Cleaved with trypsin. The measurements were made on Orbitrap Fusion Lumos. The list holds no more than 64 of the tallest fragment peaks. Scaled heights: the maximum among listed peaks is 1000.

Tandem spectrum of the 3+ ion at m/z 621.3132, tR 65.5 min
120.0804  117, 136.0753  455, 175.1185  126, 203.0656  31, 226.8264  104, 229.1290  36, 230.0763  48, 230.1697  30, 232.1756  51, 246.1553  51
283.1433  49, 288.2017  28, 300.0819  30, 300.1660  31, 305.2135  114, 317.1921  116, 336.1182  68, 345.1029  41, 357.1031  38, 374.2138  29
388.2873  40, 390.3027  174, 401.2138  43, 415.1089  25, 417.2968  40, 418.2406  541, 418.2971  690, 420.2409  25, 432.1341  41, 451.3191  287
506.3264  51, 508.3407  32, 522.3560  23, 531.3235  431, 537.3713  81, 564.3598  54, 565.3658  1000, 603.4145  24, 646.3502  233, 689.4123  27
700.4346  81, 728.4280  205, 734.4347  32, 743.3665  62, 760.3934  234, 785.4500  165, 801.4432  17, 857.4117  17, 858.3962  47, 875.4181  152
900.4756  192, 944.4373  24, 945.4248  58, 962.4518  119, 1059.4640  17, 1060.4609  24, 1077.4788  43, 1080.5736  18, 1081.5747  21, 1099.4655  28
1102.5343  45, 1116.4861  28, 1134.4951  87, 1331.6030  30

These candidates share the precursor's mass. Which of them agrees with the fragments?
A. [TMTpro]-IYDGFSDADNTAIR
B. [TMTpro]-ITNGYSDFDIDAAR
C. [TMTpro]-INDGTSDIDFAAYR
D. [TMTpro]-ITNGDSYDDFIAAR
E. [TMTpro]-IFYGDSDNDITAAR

Answer: E

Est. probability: 0.99
Fragment annotation: [(565.3658, "b2"), (418.2971, "b1"), (418.2406, "y4"), (136.0753, "Y immonium"), (531.3235, "y5"), (760.3934, "y7"), (646.3502, "y6"), (728.4280, "b3"), (900.4756, "b5"), (390.3027, "a1"), (785.4500, "b4"), (875.4181, "y8"), (175.1185, "y1"), (962.4518, "y9"), (120.0804, "F immonium"), (317.1921, "y3"), (305.2135, "intact tag"), (1134.4951, "y11"), (537.3713, "a2"), (700.4346, "a3"), (336.1182, "internal-YGD"), (743.3665, "y7-NH3"), (945.4248, "y9-NH3"), (246.1553, "y2"), (230.0763, "internal-DN"), (858.3962, "y8-NH3"), (1102.5343, "b7"), (401.2138, "y4-NH3"), (1077.4788, "y10"), (432.1341, "internal-DSDN"), (345.1029, "internal-DND"), (229.1290, "y2-NH3"), (203.0656, "internal-DS"), (300.1660, "y3-NH3"), (1331.6030, "b9"), (1116.4861, "y11-H2O"), (1060.4609, "y10-NH3"), (944.4373, "y9-H2O"), (857.4117, "y8-H2O"), (1059.4640, "y10-H2O")]